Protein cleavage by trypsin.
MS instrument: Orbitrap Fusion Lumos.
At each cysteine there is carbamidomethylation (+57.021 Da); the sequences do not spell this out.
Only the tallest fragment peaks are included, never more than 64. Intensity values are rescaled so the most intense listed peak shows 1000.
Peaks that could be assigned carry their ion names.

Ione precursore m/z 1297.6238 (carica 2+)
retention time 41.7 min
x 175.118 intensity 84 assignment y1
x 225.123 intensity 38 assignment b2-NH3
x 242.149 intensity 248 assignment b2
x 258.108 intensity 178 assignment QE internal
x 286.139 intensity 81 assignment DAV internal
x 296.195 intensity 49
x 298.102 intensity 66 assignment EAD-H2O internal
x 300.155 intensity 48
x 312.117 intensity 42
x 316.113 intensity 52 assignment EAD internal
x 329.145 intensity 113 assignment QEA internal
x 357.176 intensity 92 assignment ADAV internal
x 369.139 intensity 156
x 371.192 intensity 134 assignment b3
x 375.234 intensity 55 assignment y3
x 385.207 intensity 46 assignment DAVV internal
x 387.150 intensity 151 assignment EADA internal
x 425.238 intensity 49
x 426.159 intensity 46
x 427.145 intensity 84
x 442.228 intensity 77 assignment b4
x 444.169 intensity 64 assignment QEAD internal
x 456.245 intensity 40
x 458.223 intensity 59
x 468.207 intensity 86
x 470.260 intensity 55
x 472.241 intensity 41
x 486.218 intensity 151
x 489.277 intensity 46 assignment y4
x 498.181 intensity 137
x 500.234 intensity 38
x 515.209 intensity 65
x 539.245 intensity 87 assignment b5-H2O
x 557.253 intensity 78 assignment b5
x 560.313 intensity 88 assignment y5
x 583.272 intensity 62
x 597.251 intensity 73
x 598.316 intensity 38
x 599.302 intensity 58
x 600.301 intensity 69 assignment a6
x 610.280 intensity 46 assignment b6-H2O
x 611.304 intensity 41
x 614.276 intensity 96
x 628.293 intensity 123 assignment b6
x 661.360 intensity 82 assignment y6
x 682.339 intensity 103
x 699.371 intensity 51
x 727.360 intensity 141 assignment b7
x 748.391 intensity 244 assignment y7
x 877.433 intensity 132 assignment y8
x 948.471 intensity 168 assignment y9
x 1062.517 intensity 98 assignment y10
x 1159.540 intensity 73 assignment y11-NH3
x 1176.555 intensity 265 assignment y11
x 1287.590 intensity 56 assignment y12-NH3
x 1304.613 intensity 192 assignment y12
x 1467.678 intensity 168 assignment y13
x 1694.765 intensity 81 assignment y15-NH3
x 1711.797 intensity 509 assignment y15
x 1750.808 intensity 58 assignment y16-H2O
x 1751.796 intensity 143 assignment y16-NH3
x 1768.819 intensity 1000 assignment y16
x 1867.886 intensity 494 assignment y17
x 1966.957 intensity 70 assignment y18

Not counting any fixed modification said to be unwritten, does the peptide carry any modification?
No, there is none to report.

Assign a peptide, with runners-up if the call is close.
LQEADAVVGPFYQNNAESTANSLR [0.99]

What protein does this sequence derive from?
Peptidoglycan-binding LysM (Fjoh_2379, A5FHB6), residues 428 to 451.